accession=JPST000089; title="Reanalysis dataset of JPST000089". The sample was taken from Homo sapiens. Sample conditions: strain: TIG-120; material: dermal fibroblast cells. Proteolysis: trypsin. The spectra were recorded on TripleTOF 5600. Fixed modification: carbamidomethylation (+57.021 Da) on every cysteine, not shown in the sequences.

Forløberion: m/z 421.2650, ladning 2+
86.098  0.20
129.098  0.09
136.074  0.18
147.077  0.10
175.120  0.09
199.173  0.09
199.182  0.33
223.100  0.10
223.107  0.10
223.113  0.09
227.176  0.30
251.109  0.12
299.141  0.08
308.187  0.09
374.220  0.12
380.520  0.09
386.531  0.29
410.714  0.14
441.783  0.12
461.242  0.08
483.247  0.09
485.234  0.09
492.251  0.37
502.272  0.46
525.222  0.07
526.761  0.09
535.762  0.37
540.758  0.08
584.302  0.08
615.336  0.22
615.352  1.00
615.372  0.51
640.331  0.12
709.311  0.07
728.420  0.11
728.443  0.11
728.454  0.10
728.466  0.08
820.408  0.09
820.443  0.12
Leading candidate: ILIQAQR
Probability correct: 90%
Could also be: ILLQAQR (confidence 10%)
Modified residues: none; Elemental formula: C37H68N12O10; Error: -3.2 ppm; Cleavages seen: 5 of 6; Observed mass: 840.515 Da
What each peak is, taking the likeliest candidate:
175.120 → y_1
374.220 → y_3
502.272 → y_4
615.352 → y_5
308.187 → y_5++
728.443 → y_6
227.176 → b_2
199.182 → a_2
86.098 → immonium L/I